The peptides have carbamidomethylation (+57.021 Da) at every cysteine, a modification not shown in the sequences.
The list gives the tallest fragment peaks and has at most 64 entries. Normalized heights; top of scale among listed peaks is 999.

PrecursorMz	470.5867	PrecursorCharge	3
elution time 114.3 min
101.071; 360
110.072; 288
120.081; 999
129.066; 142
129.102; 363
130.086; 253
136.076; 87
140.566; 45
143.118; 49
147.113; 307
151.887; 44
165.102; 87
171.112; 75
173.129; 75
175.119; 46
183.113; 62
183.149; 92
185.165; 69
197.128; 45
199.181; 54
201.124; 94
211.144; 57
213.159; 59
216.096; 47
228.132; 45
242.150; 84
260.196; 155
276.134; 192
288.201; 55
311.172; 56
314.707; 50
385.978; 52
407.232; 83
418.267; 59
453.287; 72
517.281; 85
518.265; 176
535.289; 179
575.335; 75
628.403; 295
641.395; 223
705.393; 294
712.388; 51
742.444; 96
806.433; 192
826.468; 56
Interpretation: GAFQSLTGLQM[Oxidation]LK (0.99)
Mods: oxidation on M11
Chemical formula: C62H104N16O19S
Theoretical neutral mass: 1408.7384 Da
Precursor mass error: -0.1 ppm
Order taken from the database: G1-A2, Q4-T7, G8-L9
Fragment assignments: 101.071: a2; 120.081: Imm-F; 129.066: b2; 129.102: y1-H2O; 130.086: y1-NH3; 143.118: int GL-CO; 147.113: y1; 171.112: int GL; 173.129: int SL-CO; 183.113: int SL-H2O; 201.124: int SL; 216.096: int QS; 242.150: int LQ; 260.196: y2; 276.134: b3; 407.232: y3; 517.281: y4-H2O; 518.265: y4-NH3; 535.289: y4; 641.395: y6-CH4SO; 705.393: y6; 742.444: y7-CH4SO

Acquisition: Proteolysis was carried out with trypsin. The instrument used was Q Exactive Plus.